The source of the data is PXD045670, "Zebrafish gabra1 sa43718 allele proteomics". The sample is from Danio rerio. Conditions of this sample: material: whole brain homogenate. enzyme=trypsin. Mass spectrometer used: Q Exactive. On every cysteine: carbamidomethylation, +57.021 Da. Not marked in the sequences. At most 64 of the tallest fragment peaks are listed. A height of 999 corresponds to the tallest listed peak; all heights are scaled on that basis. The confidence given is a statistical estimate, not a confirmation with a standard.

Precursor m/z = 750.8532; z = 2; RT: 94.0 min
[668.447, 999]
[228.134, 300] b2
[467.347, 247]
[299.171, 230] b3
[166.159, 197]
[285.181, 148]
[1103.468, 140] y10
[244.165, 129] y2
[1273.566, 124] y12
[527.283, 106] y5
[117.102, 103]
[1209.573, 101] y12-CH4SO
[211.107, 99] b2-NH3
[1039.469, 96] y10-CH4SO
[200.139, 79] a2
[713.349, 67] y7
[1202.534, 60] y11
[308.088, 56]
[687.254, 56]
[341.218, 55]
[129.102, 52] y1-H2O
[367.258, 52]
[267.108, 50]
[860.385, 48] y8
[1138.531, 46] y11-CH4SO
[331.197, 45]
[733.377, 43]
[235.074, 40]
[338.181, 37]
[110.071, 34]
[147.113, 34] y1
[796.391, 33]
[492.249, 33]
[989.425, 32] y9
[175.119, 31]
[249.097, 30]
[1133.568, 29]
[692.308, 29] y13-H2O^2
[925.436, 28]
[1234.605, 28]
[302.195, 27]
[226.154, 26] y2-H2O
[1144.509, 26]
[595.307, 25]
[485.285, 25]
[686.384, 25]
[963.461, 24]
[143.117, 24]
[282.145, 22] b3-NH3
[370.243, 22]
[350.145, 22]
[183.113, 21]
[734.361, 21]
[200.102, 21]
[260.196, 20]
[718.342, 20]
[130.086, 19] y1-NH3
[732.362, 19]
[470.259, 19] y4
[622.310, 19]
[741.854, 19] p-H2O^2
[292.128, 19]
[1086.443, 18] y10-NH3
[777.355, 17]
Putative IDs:
#1 VQAVNEM(ox)GEGPEPK (confidence 99%)
Chemical formula: C62H101N17O24S | Bond coverage: 10 of 13 | Source protein: Neural cell adhesion molecule L1 (l1cama, Q6U7I4) | Taxon: Danio rerio | Order taken from the database: V1-Q2, G8-E9, P11-E12